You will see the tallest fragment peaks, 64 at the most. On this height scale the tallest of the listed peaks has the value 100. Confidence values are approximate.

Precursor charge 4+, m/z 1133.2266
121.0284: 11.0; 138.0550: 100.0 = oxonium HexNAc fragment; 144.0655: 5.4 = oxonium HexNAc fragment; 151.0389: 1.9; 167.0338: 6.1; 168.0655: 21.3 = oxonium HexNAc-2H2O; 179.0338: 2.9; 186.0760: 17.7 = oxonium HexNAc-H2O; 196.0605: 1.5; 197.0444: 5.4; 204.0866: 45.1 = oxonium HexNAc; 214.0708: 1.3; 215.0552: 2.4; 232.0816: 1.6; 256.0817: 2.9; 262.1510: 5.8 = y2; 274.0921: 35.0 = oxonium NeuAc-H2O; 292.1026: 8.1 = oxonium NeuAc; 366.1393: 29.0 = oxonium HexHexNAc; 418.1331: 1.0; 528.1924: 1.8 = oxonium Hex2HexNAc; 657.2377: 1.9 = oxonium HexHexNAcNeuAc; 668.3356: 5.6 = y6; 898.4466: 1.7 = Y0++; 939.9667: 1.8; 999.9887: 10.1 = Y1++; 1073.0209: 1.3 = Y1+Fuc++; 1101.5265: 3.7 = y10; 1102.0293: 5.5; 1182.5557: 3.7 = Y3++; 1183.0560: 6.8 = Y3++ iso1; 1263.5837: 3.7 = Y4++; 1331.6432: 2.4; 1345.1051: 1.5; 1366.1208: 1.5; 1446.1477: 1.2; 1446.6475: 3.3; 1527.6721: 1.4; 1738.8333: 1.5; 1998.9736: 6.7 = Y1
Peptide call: [+304.2071]-FENQTGFPPPDSR, glycosylated (about 2733 Da of glycan, composition uncertain), taking the precursor as the M+1 isotope peak
Estimated probability: 0.90

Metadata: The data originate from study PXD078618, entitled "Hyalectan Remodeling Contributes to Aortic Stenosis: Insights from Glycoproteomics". In terms of species, the sample is from Homo sapiens. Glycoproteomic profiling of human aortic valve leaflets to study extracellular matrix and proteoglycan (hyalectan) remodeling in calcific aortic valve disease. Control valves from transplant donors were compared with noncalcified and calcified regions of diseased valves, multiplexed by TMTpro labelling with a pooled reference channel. Recorded for this sample: material: aortic valve leaflet; extract: guanidine HCl extract, glycopeptide enriched (HILIC-Z); multiplexed groups: control valve, noncalcified and calcified regions of diseased valve, pooled reference. Digestion protease: trypsin. Acquired on Orbitrap Ascend with HCD.